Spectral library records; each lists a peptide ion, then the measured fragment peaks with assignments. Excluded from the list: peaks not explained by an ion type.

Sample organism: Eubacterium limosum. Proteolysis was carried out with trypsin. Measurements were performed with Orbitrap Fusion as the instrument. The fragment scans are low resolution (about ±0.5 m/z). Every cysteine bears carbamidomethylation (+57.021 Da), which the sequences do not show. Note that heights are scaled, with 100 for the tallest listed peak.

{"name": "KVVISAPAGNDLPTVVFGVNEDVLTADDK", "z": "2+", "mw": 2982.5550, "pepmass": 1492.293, "ions": [[549.25,31,"y5"],[598.45,19,"b6"],[761.39,26,"y7"],[1052.48,40,"b11"],[1119.48,57,"y10"],[1148.49,20,"b12-NH3"],[1165.63,63,"b12"],[1275.57,91,"y12"],[1276.56,36,"y12+i"],[1419.36,24,"b28(2+) or y28-H2O(2+)"],[1422.57,72,"y13"],[1423.60,39,"y13+i"],[1445.77,20,"b15-NH3"],[1462.70,53,"b15"],[1521.63,97,"y14"],[1522.58,47,"y14+i"],[1561.91,93,"b16"],[1562.85,70,"b16+i"],[1620.84,66,"y15"],[1708.87,75,"b17"],[1709.96,83,"b17+i"],[1765.87,19,"b18"],[1818.85,82,"y17"],[1819.82,100,"y17+i"],[1865.02,40,"b19"],[1865.95,51,"b19+i"],[1931.76,55,"y18"],[1932.92,67,"y18+i"]]}
Confidence in the match: 0.99